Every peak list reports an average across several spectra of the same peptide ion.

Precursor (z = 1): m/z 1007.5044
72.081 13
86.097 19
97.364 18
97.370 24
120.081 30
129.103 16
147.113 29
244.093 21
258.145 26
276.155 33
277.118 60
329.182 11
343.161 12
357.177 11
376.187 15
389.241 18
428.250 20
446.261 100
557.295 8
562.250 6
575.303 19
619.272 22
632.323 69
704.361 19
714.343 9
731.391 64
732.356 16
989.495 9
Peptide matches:
* FEVGEGIEK, 0.99
PTMs: none
Calculated monoisotopic mass: 1006.4971 Da
Bonds covered: 7 of 8
Source protein: Elongation factor Ts (tsf, P0A6P1)
Taxon: Escherichia coli
Explained peaks:
72.081: V immonium
86.097: L/I immonium
120.081: F immonium
129.103: y1-H2O
147.113: y1
244.093: int GEG
258.145: y2-H2O
276.155: y2
277.118: b2
343.161: int VGEG
357.177: int GEGI
376.187: b3
389.241: y3
428.250: y4-H2O
446.261: y4
557.295: y5-H2O
562.250: b5
575.303: y5
619.272: b6
632.323: y6
704.361: a7
714.343: b7-H2O
731.391: y7
732.356: b7
989.495: precursor-H2O

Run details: The material is from Escherichia coli. The experiment used HCD for fragmentation.